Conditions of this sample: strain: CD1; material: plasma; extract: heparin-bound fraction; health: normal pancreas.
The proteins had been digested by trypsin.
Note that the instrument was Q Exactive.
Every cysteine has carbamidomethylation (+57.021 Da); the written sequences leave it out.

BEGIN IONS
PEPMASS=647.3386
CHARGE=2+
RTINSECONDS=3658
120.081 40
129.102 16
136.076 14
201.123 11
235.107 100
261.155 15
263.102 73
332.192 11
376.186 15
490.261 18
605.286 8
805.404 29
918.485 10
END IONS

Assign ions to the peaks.
* 235.107 = a2+
* 263.102 = b2+
* 120.081 = imm F
* 805.404 = y8+
* 490.261 = y5+
* 129.102 = y1-H2O+
* 376.186 = b3+
* 261.155 = y2+
* 332.192 = y3+
* 201.123 = internal IS
* 918.485 = y9+
* 605.286 = y6+

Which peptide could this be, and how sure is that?
1) DFLISLDGTANK: secure, 99%

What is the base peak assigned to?
The ion observed at m/z 235.107 is a2+. It represents the first 2 residues (DF), charge 1+, minus CO.

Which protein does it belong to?
Enolase 1 (ENO1, P00924, Saccharomyces cerevisiae), residues 92 to 103.

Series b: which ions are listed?
b2 and b3.